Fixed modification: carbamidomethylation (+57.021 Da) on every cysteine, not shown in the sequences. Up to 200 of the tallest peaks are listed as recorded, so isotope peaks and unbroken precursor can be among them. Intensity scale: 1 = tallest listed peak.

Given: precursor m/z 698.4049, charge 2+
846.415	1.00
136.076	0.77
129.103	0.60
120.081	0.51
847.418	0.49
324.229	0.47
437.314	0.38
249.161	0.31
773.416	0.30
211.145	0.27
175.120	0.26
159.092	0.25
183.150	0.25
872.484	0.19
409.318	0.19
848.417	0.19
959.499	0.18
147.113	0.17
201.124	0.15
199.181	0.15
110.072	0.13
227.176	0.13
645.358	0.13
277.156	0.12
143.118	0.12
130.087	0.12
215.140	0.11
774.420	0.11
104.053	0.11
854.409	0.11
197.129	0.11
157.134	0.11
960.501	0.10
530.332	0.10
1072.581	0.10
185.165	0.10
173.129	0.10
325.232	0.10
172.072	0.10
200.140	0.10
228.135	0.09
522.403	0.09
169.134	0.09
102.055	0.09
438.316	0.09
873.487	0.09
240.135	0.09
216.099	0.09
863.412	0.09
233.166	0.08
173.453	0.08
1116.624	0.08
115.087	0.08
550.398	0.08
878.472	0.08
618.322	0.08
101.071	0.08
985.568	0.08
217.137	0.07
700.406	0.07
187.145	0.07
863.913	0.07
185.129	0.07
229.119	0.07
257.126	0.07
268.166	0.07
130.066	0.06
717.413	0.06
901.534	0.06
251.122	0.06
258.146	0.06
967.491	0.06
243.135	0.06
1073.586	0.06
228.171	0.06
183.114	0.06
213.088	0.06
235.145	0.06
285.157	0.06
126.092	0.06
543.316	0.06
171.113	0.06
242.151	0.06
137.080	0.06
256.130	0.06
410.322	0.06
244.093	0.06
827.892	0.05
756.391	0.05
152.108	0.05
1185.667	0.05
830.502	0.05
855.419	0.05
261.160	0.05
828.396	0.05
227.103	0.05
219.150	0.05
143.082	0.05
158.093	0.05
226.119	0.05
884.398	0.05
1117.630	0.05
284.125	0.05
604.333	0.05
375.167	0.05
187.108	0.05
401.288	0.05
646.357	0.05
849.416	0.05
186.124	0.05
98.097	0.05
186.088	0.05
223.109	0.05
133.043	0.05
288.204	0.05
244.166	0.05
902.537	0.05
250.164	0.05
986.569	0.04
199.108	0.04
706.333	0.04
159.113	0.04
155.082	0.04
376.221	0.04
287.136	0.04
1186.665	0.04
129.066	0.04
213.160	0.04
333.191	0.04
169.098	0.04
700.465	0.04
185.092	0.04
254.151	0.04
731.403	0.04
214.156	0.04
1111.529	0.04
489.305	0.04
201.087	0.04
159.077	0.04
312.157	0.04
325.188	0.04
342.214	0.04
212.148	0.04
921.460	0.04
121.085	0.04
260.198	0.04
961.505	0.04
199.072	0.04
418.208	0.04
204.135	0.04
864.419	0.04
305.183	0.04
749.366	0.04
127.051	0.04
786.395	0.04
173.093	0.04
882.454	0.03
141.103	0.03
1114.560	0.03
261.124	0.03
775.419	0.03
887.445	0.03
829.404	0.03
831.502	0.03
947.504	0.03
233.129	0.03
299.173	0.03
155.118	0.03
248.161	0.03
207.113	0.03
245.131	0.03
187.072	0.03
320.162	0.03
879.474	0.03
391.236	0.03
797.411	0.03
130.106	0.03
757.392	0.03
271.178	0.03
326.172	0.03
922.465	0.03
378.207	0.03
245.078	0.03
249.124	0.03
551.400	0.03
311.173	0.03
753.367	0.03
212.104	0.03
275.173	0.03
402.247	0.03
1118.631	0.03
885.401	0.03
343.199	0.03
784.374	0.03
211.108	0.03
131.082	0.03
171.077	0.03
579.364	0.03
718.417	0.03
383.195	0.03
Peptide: LPLLIPMSEVAGR (99%)
Modified residues: none | Elemental formula: C63H110N16O17S | Precursor error: -0.2 ppm | Explained intensity: 30% | Order not shown by the fragments: L1-P2, S8-E9, V10-G12
Matched peaks:
* 102.055 = immonium E
* 104.053 = immonium M
* 158.093 = y1-NH3
* 175.120 = y1
* 183.150 = a2
* 211.145 = b2
* 212.148 = b2 M+1
* 228.135 = internal VAG
* 324.229 = b3
* 325.232 = b3 M+1
* 402.247 = y4
* 409.318 = a4
* 410.322 = a4 M+1
* 437.314 = b4
* 438.316 = b4 M+1
* 522.403 = a5
* 550.398 = b5
* 551.400 = b5 M+1
* 618.322 = y6
* 749.366 = y7
* 846.415 = y8
* 847.418 = y8 M+1
* 848.417 = y8 M+2
* 849.416 = y8 M+3
* 959.499 = y9
* 960.501 = y9 M+1
* 961.505 = y9 M+2
* 1072.581 = y10
* 1073.586 = y10 M+1
* 1185.667 = y11
* 1186.665 = y11 M+1
Probably co-isolated: VKYPYNMSQLVQDELLR (3+, m/z 699.37): b2 228.171, y2 288.204, b3 391.236, y3 401.288, y4 530.332, y5 645.358, y6 773.416, y7 872.484, y8 985.568, b9 1111.529

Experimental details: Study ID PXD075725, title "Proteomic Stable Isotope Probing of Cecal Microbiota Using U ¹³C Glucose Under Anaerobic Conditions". Sample conditions: organism: mouse cecal microbiota; treatment: 100% U-13C glucose labelling; medium: deoxygenated M9 medium with 0.3 g/L sodium thioglycolate; setting: anaerobic incubation. Protease: trypsin. Fragmentation: HCD; instrument: Orbitrap Fusion Lumos.